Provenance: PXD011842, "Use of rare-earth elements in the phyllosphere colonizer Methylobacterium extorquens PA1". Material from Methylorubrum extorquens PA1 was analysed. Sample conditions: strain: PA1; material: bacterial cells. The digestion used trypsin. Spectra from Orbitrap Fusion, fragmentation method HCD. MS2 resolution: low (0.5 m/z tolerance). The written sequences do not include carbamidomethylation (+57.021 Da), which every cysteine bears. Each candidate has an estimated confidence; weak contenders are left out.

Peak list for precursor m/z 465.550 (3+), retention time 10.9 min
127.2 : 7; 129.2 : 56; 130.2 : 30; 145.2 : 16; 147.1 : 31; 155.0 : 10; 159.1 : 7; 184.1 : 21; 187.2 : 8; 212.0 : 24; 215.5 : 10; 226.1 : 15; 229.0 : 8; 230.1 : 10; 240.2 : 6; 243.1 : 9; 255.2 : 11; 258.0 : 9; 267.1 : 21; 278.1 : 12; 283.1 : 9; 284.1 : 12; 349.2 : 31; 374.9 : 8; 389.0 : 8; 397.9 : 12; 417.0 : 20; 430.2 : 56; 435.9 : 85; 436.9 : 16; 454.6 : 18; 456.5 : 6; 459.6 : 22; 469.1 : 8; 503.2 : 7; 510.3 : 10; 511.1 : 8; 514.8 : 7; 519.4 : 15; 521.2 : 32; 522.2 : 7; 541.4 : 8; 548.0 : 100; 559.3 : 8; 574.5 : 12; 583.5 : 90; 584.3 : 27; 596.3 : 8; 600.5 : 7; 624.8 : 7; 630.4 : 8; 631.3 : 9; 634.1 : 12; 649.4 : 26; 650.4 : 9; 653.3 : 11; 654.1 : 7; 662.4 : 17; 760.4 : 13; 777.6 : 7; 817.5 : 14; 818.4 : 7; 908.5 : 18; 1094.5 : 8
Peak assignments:
147.1  y1 +K
278.1  y2 +M
349.2  y3 +A
521.2  y5 +GD
649.4  y6 +K
777.6  y7 +Q
908.5  y8 +M
519.4  y9^2 +E
1094.5  y10 +G
548.0  y10^2
583.5  y11^2 +A
634.1  y12^2 +T
662.4  y13^2 +G
230.1  b3 +AGT
559.3  b12^2
503.2  y5-18
631.3  y6-18
760.4  y7-17
510.3  y9-18^2
653.3  y13-18^2
283.1  b4-18
514.8  b11-18^2
129.2  b2 or y1-18
459.6  precursor-18^3
522.2  y5+i
650.4  y6+i
Rank 1: AGTAGEMQKGDAMK - 99%
PTMs: none; Monoisotopic mass: 1393.6330 Da; Matched intensity: 50%; Source protein: Lipoprotein (KEC54_19145, A0AAX3WDE1); Order taken from the database: G10-D11